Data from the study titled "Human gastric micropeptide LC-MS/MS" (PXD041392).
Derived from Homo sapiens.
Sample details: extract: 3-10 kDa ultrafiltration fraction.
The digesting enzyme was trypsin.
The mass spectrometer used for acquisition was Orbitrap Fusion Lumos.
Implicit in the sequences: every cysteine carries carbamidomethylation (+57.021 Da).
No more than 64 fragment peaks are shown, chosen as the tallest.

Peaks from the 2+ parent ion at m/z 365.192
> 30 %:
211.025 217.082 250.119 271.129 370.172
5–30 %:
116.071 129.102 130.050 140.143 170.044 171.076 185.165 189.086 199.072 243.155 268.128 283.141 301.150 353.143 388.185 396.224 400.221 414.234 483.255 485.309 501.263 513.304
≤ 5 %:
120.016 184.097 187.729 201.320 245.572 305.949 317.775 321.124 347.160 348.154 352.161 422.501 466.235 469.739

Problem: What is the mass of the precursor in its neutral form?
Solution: Using (m/z − 1.00728) × 2, the mass is 728.369 Da.

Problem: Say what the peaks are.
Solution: [(116.071, "y1"), (189.086, "a2"), (199.072, "b2-H2O"), (217.082, "b2"), (283.141, "y3-H2O"), (301.150, "y3"), (400.221, "y4"), (513.304, "y5")]

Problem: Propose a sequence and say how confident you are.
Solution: DTIVANP
Confidence: fairly high, 95%

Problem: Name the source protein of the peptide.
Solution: Prostate-specific antigen (KLK3, P07288), residues 255 to 261.

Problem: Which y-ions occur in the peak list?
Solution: y1, y3, y4 and y5.

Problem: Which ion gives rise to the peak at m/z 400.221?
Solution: The signal at m/z 400.221 is annotated y4: the last 4 residues (VANP), charge 1+.